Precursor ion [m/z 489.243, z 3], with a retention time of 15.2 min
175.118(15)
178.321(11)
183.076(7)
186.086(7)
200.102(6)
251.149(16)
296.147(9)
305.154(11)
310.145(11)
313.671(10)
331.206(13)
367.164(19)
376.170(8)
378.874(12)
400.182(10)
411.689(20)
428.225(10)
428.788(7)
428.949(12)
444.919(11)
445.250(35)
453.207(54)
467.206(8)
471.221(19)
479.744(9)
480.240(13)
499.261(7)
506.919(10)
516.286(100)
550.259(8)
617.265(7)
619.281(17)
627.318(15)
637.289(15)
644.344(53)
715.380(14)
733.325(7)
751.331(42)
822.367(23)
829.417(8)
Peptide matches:
- IHSDPSNAQANGVR | 99%
Molecular formula: C59H96N22O22; Explained intensity: 77%; Bond coverage: 10 of 13; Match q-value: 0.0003; Protein: Profilin (FGENESH: predicted gene_10.13, A0A061AKI4); Position in protein: 49-62; Neutral mass: 1464.707 Da; Stretches of unproven order: I1-H2, S3-D4, G12-V13
Ions assigned:
| m/z | ion |
|---|---|
| 175.118 | y1 |
| 331.206 | y3 |
| 445.250 | y4 |
| 516.286 | y5 |
| 644.344 | y6 |
| 715.380 | y7 |
| 829.417 | y8 |
| 251.149 | b2 |
| 453.207 | b4 |
| 550.259 | b5 |
| 637.289 | b6 |
| 751.331 | b7 |
| 376.170 | b7++ |
| 822.367 | b8 |
| 411.689 | b8++ |
| 428.225 | y4-NH3 |
| 499.261 | y5-NH3 |
| 627.318 | y6-NH3 |
| 619.281 | b6-H2O |
| 310.145 | b6-H2O++ |
| 733.325 | b7-H2O |
| 367.164 | b7-H2O++ |
| 467.206 | b9-NH3++ |
| 186.086 | int NA |
| 200.102 | int AQ |

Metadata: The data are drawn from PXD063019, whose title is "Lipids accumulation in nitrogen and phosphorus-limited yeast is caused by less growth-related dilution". Species listed for the study: Yarrowia lipolytica and Rhodotorula toruloides. Recorded for this sample: strain: IFO0880; material: cells; method: label-free data-dependent acquisition, Orbitrap Fusion Lumos. Digestion protease: trypsin. MS/MS fragmentation: HCD.